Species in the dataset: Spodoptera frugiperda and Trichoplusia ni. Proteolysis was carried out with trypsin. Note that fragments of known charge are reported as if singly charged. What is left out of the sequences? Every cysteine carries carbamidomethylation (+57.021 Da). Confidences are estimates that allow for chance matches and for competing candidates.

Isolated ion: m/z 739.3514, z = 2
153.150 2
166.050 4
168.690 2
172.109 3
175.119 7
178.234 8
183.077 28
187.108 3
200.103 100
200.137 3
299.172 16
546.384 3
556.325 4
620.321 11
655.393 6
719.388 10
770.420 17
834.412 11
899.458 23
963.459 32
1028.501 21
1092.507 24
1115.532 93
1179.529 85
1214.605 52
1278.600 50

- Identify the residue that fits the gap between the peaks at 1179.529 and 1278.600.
  A gap of 99.071 fits valine (V), residue mass 99.068.

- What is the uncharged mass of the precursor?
  (m/z − 1.00728) × 2 = 1476.688 Da.

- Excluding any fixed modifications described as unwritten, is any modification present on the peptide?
  Yes, it has oxidation on M10.

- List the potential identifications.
  AQVSEEDVNM[+15.9949]AIR 99%

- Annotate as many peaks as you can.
  172.109: a2; 175.119: y1; 183.077: b2-NH3; 187.108: VS internal; 200.103: b2; 299.172: b3; 556.325: y5-CH4SO; 620.321: y5; 655.393: y6-CH4SO; 719.388: y6; 770.420: y7-CH4SO; 834.412: y7; 899.458: y8-CH4SO; 963.459: y8; 1028.501: y9-CH4SO; 1092.507: y9; 1115.532: y10-CH4SO; 1179.529: y10; 1214.605: y11-CH4SO; 1278.600: y11

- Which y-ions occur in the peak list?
  y1, y5, y6, y7, y8, y9, y10 and y11.

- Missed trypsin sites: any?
  No missed sites.

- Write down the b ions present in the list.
  b2 and b3.

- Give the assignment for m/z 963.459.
  The peak at m/z 963.459 is y8: the last 8 residues (EDVNMAIR), charge 1+.